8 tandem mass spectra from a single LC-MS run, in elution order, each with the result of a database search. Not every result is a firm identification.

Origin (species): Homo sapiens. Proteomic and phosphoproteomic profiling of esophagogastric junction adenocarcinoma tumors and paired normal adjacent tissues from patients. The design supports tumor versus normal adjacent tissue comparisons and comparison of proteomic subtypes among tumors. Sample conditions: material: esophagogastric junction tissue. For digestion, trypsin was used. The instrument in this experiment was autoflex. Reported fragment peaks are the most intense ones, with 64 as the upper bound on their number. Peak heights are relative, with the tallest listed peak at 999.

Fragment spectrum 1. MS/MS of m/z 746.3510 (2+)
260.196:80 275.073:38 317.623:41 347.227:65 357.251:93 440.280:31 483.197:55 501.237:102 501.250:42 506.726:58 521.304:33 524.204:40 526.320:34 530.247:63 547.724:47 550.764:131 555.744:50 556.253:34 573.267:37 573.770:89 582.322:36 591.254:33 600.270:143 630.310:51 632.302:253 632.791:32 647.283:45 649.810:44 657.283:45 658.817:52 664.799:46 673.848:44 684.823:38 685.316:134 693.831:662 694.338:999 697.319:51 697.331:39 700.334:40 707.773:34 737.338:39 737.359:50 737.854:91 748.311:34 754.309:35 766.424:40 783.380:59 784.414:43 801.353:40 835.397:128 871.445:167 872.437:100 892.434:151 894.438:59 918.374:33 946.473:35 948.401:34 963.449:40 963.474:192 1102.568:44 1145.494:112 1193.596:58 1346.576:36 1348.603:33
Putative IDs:
1) VEYHAGGSTQN(+0.98)SIK	very likely
2) VEYHAGGSTQ(+0.98)NSIK	long shot
These differ only in where the modification sits.
Peaks accounted for, assuming the first: 260.196 y_2; 347.227 y_3; 892.434 y_9; 963.474 y_10; 550.764 y_11^2; 632.302 y_12^2; 600.270 b_5; 801.353 b_8; 1145.494 b_11; 506.726 b_10-H2O^2; 664.799 b_13-NH3^2; 737.359 precursor-H2O^2; 737.854 precursor-NH3^2

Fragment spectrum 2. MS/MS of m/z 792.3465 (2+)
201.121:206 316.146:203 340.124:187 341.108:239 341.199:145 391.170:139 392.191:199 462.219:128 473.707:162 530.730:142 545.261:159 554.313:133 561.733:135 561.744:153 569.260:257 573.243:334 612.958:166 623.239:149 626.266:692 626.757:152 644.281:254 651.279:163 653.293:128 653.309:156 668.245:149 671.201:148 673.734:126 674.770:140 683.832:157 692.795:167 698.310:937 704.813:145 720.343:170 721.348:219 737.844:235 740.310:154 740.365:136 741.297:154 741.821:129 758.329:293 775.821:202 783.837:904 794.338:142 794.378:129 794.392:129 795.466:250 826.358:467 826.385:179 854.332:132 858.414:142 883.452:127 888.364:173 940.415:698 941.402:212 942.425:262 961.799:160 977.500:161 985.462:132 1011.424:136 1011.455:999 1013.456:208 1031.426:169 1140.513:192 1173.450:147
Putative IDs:
1) SLDEQANQENDALH	near certain
Peaks accounted for: 569.260 y_5; 698.310 y_6; 826.358 y_7; 940.415 y_8; 1011.455 y_9; 201.121 b_2; 316.146 b_3; 573.243 b_5; 644.281 b_6; 758.329 b_7; 561.744 y_10-NH3^2; 626.266 b_6-H2O; 740.310 b_7-H2O; 741.297 b_7-NH3; 783.837 precursor-NH3^2

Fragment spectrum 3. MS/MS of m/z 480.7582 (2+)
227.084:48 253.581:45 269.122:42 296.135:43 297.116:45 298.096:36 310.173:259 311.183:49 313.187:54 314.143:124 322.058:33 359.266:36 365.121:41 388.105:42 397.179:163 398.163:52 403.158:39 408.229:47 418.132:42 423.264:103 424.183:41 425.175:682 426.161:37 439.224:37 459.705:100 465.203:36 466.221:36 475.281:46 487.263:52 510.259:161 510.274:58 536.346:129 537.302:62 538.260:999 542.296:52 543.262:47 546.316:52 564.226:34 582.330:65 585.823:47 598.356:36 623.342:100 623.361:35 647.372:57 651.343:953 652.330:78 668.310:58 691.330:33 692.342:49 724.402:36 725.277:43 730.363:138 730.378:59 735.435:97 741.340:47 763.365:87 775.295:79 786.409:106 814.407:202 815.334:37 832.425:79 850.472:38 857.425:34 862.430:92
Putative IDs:
1) QD(-18.01)AQILYK	likely
Peaks accounted for: 310.173 y_2; 423.264 y_3; 536.346 y_4; 735.435 y_6; 297.116 b_3; 425.175 b_4; 538.260 b_5; 651.343 b_6; 814.407 b_7; 647.372 y_5-NH3; 269.122 a_3; 397.179 a_4; 786.409 a_7; 313.187 int AQI

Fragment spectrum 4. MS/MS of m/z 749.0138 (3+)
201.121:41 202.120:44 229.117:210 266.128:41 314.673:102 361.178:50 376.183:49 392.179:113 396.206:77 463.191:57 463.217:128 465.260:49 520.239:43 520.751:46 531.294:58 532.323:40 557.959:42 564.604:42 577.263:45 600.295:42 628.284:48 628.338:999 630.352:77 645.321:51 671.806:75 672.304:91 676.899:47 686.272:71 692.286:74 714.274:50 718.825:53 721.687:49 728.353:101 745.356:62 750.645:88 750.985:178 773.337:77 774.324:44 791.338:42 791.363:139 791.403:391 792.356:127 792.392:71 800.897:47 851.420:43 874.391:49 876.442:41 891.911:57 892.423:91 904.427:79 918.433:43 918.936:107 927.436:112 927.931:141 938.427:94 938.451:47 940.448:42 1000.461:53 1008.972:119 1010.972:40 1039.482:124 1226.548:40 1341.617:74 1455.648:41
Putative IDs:
1) DLYANN(+0.98)VLSGGTTM(+15.99)YPGIADR	likely
2) DLYAN(+0.98)NVLSGGTTM(+15.99)YPGIADR	long shot
These differ only in where the modification sits.
Peaks accounted for, assuming the first: 361.178 y_3; 531.294 y_5; 628.338 y_6; 314.673 y_6^2; 791.403 y_7; 396.206 y_7^2; 938.451 y_8; 1039.482 y_9; 520.239 y_9^2; 1341.617 y_13; 891.911 y_17^2; 927.436 y_18^2; 1008.972 y_19^2; 229.117 b_2; 392.179 b_3; 463.217 b_4; 577.263 b_5; 692.286 b_6; 791.363 b_7; 904.427 b_8; 918.433 y_18-H2O^2; 918.936 y_18-NH3^2; 1000.461 y_19-NH3^2; 773.337 b_7-H2O; 774.324 b_7-NH3; 201.121 a_2; 876.442 a_8; 927.931 y_18^2 13C

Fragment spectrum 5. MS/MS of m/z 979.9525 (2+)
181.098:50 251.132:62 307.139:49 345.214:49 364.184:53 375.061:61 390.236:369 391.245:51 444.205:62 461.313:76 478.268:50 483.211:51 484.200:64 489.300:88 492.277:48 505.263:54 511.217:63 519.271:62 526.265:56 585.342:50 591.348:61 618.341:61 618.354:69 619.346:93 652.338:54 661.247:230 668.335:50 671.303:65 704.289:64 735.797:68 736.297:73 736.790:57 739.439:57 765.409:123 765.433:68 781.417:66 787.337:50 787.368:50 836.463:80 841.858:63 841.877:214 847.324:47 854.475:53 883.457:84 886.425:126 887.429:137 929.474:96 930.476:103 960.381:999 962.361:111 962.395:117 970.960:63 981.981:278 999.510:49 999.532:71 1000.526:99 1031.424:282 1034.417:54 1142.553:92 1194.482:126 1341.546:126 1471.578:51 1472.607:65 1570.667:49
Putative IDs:
1) YLLVEFYAP(+15.99)WC(+57.02)GHC(+57.02)K	toss-up
2) YLLVEFYAPW(+15.99)C(+57.02)GHC(+57.02)K	long shot
These differ only in where the modification sits.
Peaks accounted for, assuming the first: 307.139 y_2; 444.205 y_3; 661.247 y_5; 847.324 y_6; 960.381 y_7; 1031.424 y_8; 1194.482 y_9; 1341.546 y_10; 735.797 y_11^2; 841.877 y_13^2; 390.236 b_3; 489.300 b_4; 618.354 b_5; 765.409 b_6; 999.510 b_8; 483.211 y_4-H2O; 484.200 y_4-NH3; 461.313 a_4; 970.960 precursor-H2O^2; 511.217 int EFYA; 736.297 y_11^2 13C

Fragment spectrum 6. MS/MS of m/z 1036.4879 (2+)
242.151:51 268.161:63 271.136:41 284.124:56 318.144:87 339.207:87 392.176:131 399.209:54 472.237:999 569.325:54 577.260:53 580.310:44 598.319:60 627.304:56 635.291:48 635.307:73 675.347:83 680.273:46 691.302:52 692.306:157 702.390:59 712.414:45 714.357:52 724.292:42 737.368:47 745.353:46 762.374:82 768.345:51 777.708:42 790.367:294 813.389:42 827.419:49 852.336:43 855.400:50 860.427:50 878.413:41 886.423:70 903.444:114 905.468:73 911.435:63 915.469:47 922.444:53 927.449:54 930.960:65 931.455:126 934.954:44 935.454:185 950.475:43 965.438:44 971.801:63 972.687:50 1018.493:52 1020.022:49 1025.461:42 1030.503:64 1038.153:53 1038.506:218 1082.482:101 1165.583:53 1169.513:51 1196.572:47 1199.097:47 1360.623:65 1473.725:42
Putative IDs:
1) DLYANNVLSGGTTMYPGIAD	very likely
Peaks accounted for: 472.237 y_5; 635.307 y_6; 1025.461 y_10; 1082.482 y_11; 1169.513 y_12; 392.176 b_3; 577.260 b_5; 691.302 b_6; 790.367 b_7; 903.444 b_8; 886.423 b_8-NH3; 1030.503 b_10-NH3; 762.374 a_7; 242.151 int GIA; 318.144 int YPG

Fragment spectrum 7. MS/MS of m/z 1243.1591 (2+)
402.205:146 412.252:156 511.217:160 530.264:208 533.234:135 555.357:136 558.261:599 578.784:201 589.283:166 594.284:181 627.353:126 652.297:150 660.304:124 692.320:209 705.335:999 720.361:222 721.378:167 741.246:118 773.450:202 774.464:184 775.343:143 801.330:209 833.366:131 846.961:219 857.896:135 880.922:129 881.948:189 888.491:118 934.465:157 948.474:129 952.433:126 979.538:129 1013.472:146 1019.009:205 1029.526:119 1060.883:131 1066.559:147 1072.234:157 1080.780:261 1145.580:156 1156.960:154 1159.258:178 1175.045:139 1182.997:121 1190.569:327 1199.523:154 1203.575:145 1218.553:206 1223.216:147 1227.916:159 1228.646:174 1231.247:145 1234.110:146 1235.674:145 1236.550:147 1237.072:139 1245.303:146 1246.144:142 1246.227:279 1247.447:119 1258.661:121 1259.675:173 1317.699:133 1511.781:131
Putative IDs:
1) SVYAHFPINVVIQEN(+0.98)GSLVEIR	very likely
Peaks accounted for: 773.450 y_7; 1145.580 y_10; 1258.661 y_11; 558.261 b_5; 705.335 b_6; 1259.675 y_11 13C

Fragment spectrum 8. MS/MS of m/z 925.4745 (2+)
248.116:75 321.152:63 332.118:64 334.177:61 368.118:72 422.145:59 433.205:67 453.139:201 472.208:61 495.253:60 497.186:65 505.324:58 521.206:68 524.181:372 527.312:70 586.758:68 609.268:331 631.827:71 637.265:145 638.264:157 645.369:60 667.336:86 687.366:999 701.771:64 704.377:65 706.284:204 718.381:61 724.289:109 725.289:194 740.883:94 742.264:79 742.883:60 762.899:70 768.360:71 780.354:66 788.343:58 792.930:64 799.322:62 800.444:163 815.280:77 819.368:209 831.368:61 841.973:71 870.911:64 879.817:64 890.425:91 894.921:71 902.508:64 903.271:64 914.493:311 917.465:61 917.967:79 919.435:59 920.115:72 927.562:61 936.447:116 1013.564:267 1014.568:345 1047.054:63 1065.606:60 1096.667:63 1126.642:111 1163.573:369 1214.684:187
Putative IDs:
1) C(+47.98)PFGALSIVNLPSNLEK	very likely
Peaks accounted for: 687.366 y_6; 800.444 y_7; 914.493 y_8; 1013.564 y_9; 1126.642 y_10; 453.139 b_4; 524.181 b_5; 637.265 b_6; 724.289 b_7; 936.447 b_9; 1163.573 b_11; 792.930 y_15-NH3^2; 706.284 b_7-H2O; 819.368 b_8-H2O; 609.268 a_6